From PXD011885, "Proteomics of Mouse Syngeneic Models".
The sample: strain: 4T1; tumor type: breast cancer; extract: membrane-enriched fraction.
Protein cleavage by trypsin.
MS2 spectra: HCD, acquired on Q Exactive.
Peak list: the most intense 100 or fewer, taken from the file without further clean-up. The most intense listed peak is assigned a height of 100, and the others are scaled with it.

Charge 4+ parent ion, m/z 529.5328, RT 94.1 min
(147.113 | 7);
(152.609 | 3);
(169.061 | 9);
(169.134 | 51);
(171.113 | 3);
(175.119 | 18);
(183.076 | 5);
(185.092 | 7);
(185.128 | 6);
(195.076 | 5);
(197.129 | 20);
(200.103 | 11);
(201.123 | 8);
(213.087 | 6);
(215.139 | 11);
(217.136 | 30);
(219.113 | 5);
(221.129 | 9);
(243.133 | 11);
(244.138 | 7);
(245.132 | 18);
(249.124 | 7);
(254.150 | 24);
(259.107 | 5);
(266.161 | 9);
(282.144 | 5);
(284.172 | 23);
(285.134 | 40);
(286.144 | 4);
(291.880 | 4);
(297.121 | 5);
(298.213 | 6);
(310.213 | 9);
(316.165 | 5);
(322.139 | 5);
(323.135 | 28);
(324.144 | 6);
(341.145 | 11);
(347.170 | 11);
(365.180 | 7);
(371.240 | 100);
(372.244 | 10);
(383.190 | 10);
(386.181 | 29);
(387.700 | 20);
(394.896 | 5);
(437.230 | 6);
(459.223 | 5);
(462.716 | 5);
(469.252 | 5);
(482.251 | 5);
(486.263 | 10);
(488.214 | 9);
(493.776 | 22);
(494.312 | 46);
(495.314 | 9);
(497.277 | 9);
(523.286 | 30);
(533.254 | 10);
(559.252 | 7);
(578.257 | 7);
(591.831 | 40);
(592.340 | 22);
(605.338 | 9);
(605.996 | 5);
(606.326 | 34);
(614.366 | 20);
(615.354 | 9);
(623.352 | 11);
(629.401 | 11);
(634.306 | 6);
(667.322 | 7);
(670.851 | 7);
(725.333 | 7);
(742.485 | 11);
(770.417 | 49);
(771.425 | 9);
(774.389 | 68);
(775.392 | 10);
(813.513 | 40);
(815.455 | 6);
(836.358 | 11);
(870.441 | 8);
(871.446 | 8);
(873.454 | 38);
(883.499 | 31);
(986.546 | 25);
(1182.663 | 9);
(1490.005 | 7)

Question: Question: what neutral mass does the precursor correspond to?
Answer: 2114.102 Da, the result of (m/z minus 1.00728) times 4.

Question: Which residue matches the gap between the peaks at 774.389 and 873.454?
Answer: The gap is 99.065, which matches valine (V), residue mass 99.068.

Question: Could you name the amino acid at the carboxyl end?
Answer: Arginine, i.e. R.

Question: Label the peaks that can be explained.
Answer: 169.061 = b2-H2O; 175.119 = y1; 282.144 = b3-H2O; 310.213 = internal-PVL; 371.240 = y3; 372.244 = y3+i; 383.190 = b4-H2O; 386.181 = internal-TFH; 387.700 = y6²⁺; 394.896 = y10³⁺; 437.230 = y7²⁺; 486.263 = y4; 493.776 = y8²⁺; 523.286 = y13³⁺; 533.254 = internal-TFHF; 591.831 = y10²⁺; 605.996 = y15³⁺; 614.366 = y5; 667.322 = b6-H2O; 774.389 = y6; 775.392 = y6+i; 873.454 = y7; 986.546 = y8; 1182.663 = y10

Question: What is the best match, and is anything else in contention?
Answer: EGITFHFTPVLVC[+57.0215]KDPVR (0.99)